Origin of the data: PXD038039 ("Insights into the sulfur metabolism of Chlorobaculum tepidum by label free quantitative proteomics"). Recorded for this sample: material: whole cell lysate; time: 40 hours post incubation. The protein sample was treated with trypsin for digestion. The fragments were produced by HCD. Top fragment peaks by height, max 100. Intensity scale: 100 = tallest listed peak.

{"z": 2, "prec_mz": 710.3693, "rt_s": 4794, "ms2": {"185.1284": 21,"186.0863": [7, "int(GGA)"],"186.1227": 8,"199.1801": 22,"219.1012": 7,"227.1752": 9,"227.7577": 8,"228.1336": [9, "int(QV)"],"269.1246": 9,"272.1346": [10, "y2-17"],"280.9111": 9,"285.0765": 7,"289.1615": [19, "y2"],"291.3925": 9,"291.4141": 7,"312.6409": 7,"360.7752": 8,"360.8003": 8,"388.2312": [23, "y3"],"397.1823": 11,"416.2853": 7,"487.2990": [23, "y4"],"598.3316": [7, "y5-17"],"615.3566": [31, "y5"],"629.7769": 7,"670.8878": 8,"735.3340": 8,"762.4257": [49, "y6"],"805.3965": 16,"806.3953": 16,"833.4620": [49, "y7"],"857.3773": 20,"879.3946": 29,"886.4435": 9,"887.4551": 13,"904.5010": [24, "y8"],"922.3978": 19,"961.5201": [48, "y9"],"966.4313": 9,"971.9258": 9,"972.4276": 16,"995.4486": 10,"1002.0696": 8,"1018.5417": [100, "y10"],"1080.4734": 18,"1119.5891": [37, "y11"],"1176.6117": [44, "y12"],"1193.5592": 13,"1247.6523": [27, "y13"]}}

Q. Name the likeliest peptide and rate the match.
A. TAAGTGGAAFQVVNR
Assignment confidence: confident
Looks chimeric with: IILNSPGDSNYAR (2+), giving b2 227.1752, y8 879.3946, y9 966.4313, y10 1080.4734, y11 1193.5592